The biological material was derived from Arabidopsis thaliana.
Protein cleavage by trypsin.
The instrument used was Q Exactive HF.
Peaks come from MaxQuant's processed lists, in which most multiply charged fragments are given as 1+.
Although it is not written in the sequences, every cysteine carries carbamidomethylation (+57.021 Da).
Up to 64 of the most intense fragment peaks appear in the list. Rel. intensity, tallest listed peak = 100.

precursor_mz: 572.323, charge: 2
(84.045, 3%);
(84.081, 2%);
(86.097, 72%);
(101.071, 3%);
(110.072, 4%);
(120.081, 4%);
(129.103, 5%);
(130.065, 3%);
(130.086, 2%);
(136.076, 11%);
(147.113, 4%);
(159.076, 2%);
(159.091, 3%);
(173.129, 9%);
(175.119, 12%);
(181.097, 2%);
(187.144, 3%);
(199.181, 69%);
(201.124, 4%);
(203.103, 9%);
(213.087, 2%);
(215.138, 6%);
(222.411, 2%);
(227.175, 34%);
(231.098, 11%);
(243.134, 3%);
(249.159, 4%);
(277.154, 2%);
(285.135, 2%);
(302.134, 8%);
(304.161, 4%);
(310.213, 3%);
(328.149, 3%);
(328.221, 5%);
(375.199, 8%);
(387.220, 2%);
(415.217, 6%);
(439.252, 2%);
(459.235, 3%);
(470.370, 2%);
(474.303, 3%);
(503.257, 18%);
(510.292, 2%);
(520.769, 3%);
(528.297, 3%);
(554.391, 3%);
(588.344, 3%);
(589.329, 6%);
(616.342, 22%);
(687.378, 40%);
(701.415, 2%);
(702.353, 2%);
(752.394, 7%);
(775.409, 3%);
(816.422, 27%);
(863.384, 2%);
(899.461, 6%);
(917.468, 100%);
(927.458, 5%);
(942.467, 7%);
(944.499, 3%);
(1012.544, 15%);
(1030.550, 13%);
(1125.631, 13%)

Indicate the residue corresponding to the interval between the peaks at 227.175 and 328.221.
The distance between the peaks is 101.046, which fits the residue mass of threonine (T), 101.048.

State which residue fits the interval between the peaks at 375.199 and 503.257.
Measured gap 128.058 versus residue mass 128.059: a match to glutamine (Q).

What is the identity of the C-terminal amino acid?
The residue is arginine (R).

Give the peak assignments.
mz,ion
175.12,y1
304.16,y2
375.20,y3
503.26,y4
616.34,y5
687.38,y6
816.42,y7
917.47,y8
459.24,y8++
1030.55,y9
227.18,b2
328.22,b3
528.30,b5
899.46,y8-H2O
1012.54,y9-H2O
310.21,b3-H2O
439.25,b4-H2O
510.29,b5-H2O
199.18,a2
187.14,internal LT-CO
203.10,internal TE-CO
213.09,internal TE-H2O
215.14,internal LT
231.10,internal TE
302.13,internal TEA
415.22,internal LTEA
84.05,imm(E-H2O)
86.10,imm(L/I)
101.07,imm(Q)

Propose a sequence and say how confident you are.
ILTEAIQAER [99%]

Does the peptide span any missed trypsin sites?
None were missed.

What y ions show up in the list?
y1, y2, y3, y4, y5, y6, y7, y8 and y9.

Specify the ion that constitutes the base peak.
m/z 917.468 is labelled y8, which refers to the last 8 residues (TEAIQAER), charge 1+.

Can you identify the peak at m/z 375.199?
Identity of m/z 375.199: y3 - the last 3 residues (AER), charge 1+.